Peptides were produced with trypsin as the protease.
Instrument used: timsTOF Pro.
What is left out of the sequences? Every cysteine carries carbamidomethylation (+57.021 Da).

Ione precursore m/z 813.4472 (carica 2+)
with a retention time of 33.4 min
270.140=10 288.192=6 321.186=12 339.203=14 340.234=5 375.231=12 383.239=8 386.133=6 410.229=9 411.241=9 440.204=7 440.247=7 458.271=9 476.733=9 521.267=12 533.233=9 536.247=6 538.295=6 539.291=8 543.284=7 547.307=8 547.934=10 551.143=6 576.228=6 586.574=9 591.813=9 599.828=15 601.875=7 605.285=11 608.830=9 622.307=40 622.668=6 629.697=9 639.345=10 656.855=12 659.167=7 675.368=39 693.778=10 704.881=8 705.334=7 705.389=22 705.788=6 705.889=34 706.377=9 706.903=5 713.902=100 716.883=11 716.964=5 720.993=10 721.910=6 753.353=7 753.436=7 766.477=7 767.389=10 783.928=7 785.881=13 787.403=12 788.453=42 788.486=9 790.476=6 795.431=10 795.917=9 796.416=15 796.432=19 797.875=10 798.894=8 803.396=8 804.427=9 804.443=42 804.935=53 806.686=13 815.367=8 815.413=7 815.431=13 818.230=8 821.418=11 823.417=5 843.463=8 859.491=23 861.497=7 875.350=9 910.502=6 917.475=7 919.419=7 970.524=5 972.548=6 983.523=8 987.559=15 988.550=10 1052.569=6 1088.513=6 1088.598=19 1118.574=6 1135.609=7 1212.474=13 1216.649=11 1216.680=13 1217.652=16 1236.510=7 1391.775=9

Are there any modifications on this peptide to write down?
No reportable modification.

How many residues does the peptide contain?
Number of residues: 15.

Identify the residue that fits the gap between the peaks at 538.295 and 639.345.
The gap comes to 101.050. The residue that fits is threonine (T), residue mass 101.048.

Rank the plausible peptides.
QAPLQTQALQTASLR
Conf.: confident
Could also be: none found

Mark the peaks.
y13(2+) 713.902; parent-NH3(2+) 804.935; y7 788.453; parent-H2O(2+) 804.443; b6-NH3 622.307; y6 675.368; y13-NH3(2+) 13C 705.889; y8 859.491; y13-NH3(2+) 705.389; y10 1088.598; y11-H2O(2+) 599.828; y9 987.559; y11 1216.680; b5-NH3 521.267; y12-NH3(2+) 656.855; y3 375.231; b8-NH3 821.418; b6 639.345; b7 767.389; y11(2+) 608.830; b4 410.229; y13-H2O(2+) 704.881; y5 547.307; internal PLQT 440.247; b5 538.295; y9-NH3 970.524

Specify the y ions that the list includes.
y3, y5, y6, y7, y8, y9, y10, y11 and y13.